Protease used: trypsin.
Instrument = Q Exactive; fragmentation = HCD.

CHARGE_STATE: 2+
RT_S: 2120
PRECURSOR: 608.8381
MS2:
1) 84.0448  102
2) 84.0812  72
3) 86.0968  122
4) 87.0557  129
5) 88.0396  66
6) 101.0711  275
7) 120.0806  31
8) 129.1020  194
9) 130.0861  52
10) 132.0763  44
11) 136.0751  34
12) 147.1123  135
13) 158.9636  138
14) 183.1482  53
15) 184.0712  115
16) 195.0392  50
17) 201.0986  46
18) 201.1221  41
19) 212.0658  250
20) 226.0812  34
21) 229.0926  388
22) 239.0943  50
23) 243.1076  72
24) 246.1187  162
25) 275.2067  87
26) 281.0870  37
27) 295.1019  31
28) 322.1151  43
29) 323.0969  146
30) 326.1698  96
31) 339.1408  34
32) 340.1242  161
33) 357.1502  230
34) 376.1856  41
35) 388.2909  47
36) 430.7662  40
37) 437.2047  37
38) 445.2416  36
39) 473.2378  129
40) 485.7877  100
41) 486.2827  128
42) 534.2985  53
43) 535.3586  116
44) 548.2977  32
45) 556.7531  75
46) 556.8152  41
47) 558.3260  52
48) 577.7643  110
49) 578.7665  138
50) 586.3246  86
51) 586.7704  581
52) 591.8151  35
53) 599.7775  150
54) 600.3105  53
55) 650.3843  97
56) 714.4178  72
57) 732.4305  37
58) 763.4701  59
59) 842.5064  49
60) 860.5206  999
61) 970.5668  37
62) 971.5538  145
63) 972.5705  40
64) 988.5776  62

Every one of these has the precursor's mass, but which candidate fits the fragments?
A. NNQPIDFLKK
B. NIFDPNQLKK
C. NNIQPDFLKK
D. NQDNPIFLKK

NNQPIDFLKK (A).

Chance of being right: 99%
Peak identities:
y(7)	860.5206
b(2)	229.0926
immonium Q	101.0711
b(2)-NH3	212.0658
b(3)	357.1502
y(1)-H2O	129.1020
b(3)-NH3	340.1242
y(8)-NH3	971.5538
y(1)	147.1123
internal PIDF	473.2378
a(1)	87.0557
y(8)-NH3²⁺	486.2827
immonium L/I	86.0968
y(4)	535.3586
immonium Q-NH3	84.0448
y(8)-H2O²⁺	485.7877
y(5)	650.3843
internal PID	326.1698
y(2)	275.2067
internal PIDFL	586.3246
internal NQ	243.1076
immonium K-NH3	84.0812
internal PIDFLK	714.4178
immonium D	88.0396
y(8)	988.5776
y(6)	763.4701
y(1)-NH3	130.0861
y(7)-H2O	842.5064
y(3)	388.2909
a(2)	201.0986
internal IDF	376.1856
y(7)²⁺	430.7662
y(8)-H2O	970.5668
b(3)-H2O	339.1408
immonium F	120.0806